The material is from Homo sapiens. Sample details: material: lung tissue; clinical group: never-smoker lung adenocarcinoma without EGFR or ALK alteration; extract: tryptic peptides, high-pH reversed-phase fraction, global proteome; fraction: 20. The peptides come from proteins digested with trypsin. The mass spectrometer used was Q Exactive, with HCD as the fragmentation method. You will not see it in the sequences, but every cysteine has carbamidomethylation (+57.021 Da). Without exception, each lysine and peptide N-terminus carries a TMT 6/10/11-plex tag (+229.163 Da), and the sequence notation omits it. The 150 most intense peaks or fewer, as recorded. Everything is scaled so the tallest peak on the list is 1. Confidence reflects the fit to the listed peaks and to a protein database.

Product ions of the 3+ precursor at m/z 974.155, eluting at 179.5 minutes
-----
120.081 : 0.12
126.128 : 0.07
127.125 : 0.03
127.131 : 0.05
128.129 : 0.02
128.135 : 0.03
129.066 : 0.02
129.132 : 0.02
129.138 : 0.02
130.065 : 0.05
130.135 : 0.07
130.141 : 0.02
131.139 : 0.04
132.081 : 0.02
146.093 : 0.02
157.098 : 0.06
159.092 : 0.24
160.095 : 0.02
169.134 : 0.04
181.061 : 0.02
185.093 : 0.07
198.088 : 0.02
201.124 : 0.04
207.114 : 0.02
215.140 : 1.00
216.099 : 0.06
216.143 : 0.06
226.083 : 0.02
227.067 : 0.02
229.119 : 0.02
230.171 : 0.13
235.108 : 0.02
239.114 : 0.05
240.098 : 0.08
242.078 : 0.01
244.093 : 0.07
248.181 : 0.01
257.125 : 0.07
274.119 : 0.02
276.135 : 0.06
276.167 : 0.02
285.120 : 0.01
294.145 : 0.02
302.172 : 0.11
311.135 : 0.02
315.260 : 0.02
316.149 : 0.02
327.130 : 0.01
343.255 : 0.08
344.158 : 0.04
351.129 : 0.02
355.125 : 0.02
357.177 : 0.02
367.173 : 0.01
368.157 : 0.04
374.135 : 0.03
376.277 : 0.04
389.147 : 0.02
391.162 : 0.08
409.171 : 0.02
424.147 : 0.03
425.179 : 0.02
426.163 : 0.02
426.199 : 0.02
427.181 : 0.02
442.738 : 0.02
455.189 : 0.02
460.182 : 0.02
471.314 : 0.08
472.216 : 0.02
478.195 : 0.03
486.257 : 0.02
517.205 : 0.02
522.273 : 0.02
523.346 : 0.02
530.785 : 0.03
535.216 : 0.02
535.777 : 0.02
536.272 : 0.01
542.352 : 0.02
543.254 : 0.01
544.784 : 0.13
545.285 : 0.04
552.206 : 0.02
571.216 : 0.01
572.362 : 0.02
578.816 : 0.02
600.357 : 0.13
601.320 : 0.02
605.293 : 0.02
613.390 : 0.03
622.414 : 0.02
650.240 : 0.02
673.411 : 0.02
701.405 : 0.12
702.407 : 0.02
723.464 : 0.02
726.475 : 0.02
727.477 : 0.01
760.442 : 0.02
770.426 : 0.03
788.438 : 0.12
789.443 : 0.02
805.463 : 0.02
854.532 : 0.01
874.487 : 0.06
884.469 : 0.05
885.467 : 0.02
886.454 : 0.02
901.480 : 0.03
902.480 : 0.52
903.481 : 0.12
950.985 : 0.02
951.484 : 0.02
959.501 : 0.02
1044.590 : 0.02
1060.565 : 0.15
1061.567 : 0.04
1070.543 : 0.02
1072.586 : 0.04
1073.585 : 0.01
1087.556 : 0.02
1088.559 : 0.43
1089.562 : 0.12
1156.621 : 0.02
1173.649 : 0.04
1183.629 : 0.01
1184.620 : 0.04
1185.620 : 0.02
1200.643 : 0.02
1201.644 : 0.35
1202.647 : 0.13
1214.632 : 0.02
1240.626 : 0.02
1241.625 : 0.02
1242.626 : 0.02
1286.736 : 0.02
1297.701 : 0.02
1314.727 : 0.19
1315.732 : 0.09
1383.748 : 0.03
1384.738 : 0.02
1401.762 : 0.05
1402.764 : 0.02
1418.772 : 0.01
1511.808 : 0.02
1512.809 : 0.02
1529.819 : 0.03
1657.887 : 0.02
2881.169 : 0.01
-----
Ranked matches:
#1 LQETSNWLLSQQQADGSFQDLSPV, confident, 99%
Calculated mass: 2919.4453 Da; Share of listed intensity explained: 77%; Cleavages seen: 14 of 23; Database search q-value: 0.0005; Observed mass: 2919.443 Da; Termini: one end was not made by the enzyme
Interpreted peaks:
immonium F: 120.081
tag reporter: 126.128
tag reporter: 127.125
tag reporter: 127.131
tag reporter: 128.129
tag reporter: 128.135
tag reporter: 129.132
tag reporter: 129.138
tag reporter: 130.135
tag reporter: 130.141
tag reporter: 131.139
int SP-28: 157.098
immonium W: 159.092
immonium W M+1: 160.095
int SP: 185.093
int SQ-18: 198.088
int LS: 201.124
int SF-28: 207.114
y2: 215.140
int SQ: 216.099
y2 M+1: 216.143
int DL: 229.119
cleaved tag: 230.171
int SF: 235.108
int QD: 244.093
int QQ: 257.125
int FQ: 276.135
y3: 302.172
a1: 315.260
int DLS: 316.149
b1: 343.255
int SQQ: 344.158
int QDL: 357.177
int FQD: 391.162
b2: 471.314
int SQQQ: 472.216
int SFQD: 478.195
a3: 572.362
b3: 600.357
a4: 673.411
b4: 701.405
b4 M+1: 702.407
a5: 760.442
b5-18: 770.426
b5: 788.438
b5 M+1: 789.443
a6: 874.487
b6-18: 884.469
b6-18 M+1: 885.467
b6: 902.480
b6 M+1: 903.481
a7: 1060.565
a7 M+1: 1061.567
b7-18: 1070.543
b7: 1088.559
b7 M+1: 1089.562
a8: 1173.649
b8-18: 1183.629
b8-17: 1184.620
b8-17 M+1: 1185.620
b8: 1201.644
b8 M+1: 1202.647
a9: 1286.736
b9-17: 1297.701
b9: 1314.727
b9 M+1: 1315.732
b10-18: 1383.748
b10: 1401.762
b10 M+1: 1402.764
b11-18: 1511.808
b11-18 M+1: 1512.809
b11: 1529.819
b12: 1657.887